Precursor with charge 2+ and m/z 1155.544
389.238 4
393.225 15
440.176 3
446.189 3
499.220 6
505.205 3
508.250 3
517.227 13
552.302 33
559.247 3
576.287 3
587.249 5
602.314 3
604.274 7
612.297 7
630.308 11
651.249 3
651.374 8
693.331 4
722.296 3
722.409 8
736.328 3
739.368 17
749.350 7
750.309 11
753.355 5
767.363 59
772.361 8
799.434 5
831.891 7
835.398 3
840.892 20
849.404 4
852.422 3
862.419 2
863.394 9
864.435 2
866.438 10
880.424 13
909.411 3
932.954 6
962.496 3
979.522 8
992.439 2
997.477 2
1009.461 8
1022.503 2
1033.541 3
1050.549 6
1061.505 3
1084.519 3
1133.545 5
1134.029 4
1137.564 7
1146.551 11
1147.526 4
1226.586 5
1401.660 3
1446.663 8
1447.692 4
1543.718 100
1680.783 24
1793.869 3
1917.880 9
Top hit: TSGAEAIHPGYGFLSENADFAR, probability 0.99
Mods: none; Formula: C102H148N28O34; Theoretical neutral mass: 2309.0713 Da; Intensity explained: 61%; Backbone bonds with an ion: 13 of 21; Neutral mass: 2309.073 Da
Assignments: y3 = 393.225; b5 = 446.189; b6-H2O = 499.220; y4 = 508.250; b6 = 517.227; a7 = 602.314; b7-H2O = 612.297; b7 = 630.308; y6 = 693.331; b8-H2O = 749.350; b8 = 767.363; y14++ = 772.361; y15-H2O++ = 831.891; y15++ = 840.892; b9 = 864.435; y8 = 909.411; y17++ = 932.954; y18++ = 997.477; y9 = 1022.503; y20++ = 1061.505; b11 = 1084.519; prec-H2O++ = 1146.551; y11 = 1226.586; b14 = 1401.660; y13 = 1446.663; y14 = 1543.718; y15 = 1680.783; y16 = 1793.869; b19 = 1917.880

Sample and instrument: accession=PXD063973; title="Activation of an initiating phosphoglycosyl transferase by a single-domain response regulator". Taxon: Myxococcus xanthus DK 1622. Enzyme: trypsin. Instrument used: Orbitrap Exploris 480. Fragmentation used: HCD.